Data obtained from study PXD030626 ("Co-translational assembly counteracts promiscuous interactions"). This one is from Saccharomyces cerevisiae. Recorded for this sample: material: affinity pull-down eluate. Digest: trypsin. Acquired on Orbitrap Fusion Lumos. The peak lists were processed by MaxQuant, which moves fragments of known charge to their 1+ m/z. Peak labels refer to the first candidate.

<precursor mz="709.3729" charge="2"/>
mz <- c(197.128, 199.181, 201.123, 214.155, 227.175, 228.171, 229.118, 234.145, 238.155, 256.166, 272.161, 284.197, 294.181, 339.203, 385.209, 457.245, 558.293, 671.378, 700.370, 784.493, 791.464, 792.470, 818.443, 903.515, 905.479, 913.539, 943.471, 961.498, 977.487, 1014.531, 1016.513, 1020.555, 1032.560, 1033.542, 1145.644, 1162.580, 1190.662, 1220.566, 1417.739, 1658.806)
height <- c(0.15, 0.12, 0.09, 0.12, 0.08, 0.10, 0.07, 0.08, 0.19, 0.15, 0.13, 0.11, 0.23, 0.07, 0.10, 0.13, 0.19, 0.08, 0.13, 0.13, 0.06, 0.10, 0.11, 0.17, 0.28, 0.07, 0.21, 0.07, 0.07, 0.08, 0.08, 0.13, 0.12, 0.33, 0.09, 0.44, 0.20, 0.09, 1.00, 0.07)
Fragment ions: 294.181 [y2 +FK] | 457.245 [y3 +Y] | 558.293 [y4 +T] | 671.378 [y5 +L] | 818.443 [y6 +F] | 905.479 [y7 +S] | 1033.542 [y8 +Q] | 1162.580 [y9 +E] | 256.166 [b2 +[+27.9949]-KV] | 385.209 [b3 +E] | 961.498 [b8] | 1016.513 [y8-17] | 238.155 [b2-18] | 228.171 [a2] | 700.370 [prec-18^2] | 1417.739 [prec] | 201.123 [int. VE-28] | 229.118 [int. VE]
Rank 1: [+27.9949]-KVEQSFLTYFK
How sure: good, 85%
Other possibilities: K[+27.9949]VEQSFLTYFK - speculative, 5%
Too few site-determining ions to place the modification firmly.
Modifications: formylation on the N-terminus | Chemical formula: C68H100N14O19 | Explained intensity: 61% | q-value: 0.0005 | Protein's organism: Saccharomyces cerevisiae | Neutral mass: 1416.731 Da | Order not fixed by the main ion series: K1-V2, F10-K11